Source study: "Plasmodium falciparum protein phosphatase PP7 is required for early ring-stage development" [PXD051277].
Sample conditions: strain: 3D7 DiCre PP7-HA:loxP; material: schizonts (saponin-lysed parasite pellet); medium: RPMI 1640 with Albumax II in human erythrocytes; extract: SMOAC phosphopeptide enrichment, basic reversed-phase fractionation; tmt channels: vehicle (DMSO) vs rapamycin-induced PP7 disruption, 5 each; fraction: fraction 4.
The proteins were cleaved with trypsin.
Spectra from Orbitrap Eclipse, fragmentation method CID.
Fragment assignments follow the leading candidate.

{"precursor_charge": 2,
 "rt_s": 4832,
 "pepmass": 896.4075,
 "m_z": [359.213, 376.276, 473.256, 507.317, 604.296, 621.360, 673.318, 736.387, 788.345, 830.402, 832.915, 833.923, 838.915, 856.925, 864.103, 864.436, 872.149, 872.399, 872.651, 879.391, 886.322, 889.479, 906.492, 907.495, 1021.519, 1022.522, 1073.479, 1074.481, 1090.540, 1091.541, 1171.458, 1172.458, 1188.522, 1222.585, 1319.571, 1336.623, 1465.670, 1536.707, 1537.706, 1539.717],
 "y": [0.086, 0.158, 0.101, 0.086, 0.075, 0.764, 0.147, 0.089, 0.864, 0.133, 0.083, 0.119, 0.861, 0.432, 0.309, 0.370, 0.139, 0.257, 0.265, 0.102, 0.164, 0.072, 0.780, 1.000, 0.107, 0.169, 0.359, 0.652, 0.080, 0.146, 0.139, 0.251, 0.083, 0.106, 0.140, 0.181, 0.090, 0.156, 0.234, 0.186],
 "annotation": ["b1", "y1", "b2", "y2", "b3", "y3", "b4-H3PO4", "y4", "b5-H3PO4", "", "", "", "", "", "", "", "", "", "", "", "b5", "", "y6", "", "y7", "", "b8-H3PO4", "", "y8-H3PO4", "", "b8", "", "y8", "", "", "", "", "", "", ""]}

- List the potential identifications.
  [TMT6plex]-ENMS[Phospho]DGLDNMK[TMT6plex]
Confidence: high

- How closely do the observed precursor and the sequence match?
  Error in ppm: +1.0 (calculated m/z 896.4066).